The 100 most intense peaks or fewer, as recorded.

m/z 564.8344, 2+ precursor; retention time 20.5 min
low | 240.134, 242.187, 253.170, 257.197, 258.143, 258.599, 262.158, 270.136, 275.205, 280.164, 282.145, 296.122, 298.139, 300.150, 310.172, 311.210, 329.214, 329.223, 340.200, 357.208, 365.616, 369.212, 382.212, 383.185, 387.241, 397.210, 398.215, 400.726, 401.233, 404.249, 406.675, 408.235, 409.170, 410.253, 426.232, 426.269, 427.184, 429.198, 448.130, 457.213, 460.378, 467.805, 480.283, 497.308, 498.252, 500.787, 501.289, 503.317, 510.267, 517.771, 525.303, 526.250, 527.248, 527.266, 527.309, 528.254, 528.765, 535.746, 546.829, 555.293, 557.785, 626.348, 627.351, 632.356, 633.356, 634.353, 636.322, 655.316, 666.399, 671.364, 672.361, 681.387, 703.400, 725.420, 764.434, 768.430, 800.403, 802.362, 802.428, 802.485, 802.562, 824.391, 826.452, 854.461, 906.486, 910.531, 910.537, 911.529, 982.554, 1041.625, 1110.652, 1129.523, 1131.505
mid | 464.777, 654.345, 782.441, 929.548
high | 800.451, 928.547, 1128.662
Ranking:
1. SLKPAEVEKK (confidence 0.99)
Molecular formula: C50H89N13O16 | Precursor mass error: -0.7 ppm | Matched intensity: 84% | Backbone bonds with an ion: 9 of 9 | Protein match: Large ribosomal subunit protein uL13 (rplM, A0A0H3C7X8) | Species: Caulobacter vibrioides | Specificity: one end was not made by the enzyme
Annotated peaks: prec 1128.66 | y7 800.45 | y8 928.55 | y8 isotope 929.55 | y8^2 464.78 | int(PAEVEK) 654.35 | y7-H2O 782.44 | int(PAEVE) 526.25 | y8-H2O 910.53 | y5 632.36 | y6 703.40 | b8 854.46 | y4 503.32 | int(PAE) 298.14 | y3 404.25 | y2 275.21 | y9 1041.63 | int(EK-H2O) 240.13 | b9 982.55 | b3 329.21 | b5 497.31 | y7^2 400.73 | b6 626.35 | int(PAEV) 397.21 | b7 725.42 | int(AEVE) 429.20 | b3-H2O 311.21 | y8-H2O isotope 911.53 | int(PAEVE) isotope 527.25 | b4 426.27 | int(KPAE) 426.23 | int(EK) 258.14 | y2-H2O 257.20 | int(LK) 242.19 | y5 isotope 633.36 | b5-NH3 480.28

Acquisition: The analysed material came from Caulobacter vibrioides NA1000. Sample details: strain: NA1000; material: whole cells. The sample was digested using trypsin. Instrument used: timsTOF Pro.